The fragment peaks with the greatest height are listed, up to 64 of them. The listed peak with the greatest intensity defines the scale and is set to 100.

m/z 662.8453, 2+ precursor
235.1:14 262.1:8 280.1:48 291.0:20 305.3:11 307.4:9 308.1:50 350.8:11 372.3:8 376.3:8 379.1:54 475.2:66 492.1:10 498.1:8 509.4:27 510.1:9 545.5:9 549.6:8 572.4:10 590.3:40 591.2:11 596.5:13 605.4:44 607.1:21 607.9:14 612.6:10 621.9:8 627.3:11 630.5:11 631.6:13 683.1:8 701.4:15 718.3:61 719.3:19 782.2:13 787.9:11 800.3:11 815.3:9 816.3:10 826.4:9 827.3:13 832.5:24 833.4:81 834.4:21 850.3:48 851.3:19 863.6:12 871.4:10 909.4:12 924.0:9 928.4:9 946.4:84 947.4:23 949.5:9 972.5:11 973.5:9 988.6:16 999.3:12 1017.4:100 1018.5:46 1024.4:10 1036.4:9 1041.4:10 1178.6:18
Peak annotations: 475.2: y5; 590.3: y6 +D; 718.3: y7 +K; 833.4: y8 +D; 946.4: y9 +L; 1017.4: y10 +A; 509.4: y10^2; 308.1: b2 +(cam)-SY; 379.1: b3 +A; 492.1: b4 +L; 607.1: b5 +D; 850.3: b7 +KD; 949.5: b8 +V; 1178.6: b11 +ASA; 815.3: y8-H2O; 816.3: y8-NH3; 280.1: a2; 591.2: y6 M+1; 719.3: y7 M+1; 834.4: y8 M+1; 851.3: b7 M+1; 947.4: y9 M+1; 1018.5: y10 M+1
Best hit: (cam)-SYALDKDVASAK, probability 0.65
Observed mass: 1323.676 Da

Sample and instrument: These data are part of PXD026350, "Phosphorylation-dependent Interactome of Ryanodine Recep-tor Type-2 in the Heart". The analysed material came from Mus musculus. Ventricular lysates immunoprecipitated (anti-RyR2, IgG or beads only) on Protein G agarose, SDS-PAGE, lanes cut into 10 slices, in-gel digestion; nanoLC-MS/MS on LTQ Orbitrap Discovery; MaxQuant LFQ and Proteome Discoverer PSM counts. The sample: material: heart ventricle lysate. The digest was prepared with trypsin. MS/MS on LTQ Orbitrap Discovery, fragmentation by CID. Fragment m/z values are accurate only to about 0.5.